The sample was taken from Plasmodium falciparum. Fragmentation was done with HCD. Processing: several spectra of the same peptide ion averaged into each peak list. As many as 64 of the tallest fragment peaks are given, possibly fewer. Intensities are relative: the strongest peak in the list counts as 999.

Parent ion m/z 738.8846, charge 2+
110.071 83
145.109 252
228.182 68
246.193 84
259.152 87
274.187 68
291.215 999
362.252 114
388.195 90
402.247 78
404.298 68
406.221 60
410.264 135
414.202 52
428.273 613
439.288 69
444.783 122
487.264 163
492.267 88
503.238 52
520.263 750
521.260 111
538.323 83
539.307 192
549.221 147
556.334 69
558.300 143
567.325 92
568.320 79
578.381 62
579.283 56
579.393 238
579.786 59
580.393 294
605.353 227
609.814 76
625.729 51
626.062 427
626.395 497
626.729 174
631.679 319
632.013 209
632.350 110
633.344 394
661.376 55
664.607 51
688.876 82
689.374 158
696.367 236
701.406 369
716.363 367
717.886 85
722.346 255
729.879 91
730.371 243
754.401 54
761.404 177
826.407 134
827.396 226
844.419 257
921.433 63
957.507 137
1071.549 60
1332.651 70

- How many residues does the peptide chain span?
  9 residues.

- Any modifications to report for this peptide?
  Yes. What should be reported: an iTRAQ 4-plex tag on the N-terminus, carbamidomethylation on C6 and an iTRAQ 4-plex tag on K9.

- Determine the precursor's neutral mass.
  1475.755 Da, found by subtracting 1.00728 from the m/z and multiplying the difference by 2.

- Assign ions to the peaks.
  {"H immonium": 110.071, "intact tag": 145.109, "b1+": 259.152, "y1-NH3+": 274.187, "y1+": 291.215, "b2+": 406.221, "y2-H2O+": 410.264, "y5-NH3++": 414.202, "y2+": 428.273, "a3+": 492.267, "b3-NH3+": 503.238, "b3+": 520.263, "b3+ 13C": 521.260, "y3-H2O+": 538.323, "y3-NH3+": 539.307, "y3+": 556.334, "a4+": 605.353, "y8++": 609.814, "b4+": 633.344, "y4+": 716.363, "prec-H2O++": 729.879, "prec-NH3++": 730.371, "b5+": 761.404, "y5-NH3+": 827.396, "y5+": 844.419, "b6+": 921.433, "y6+": 957.507, "y7+": 1071.549}

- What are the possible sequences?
  (+144.10)-NFNIQC(+57.02)QHK(+144.10), 99%

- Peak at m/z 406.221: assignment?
  m/z 406.221 is due to b2+, that is, the first 2 residues (NF), charge 1+.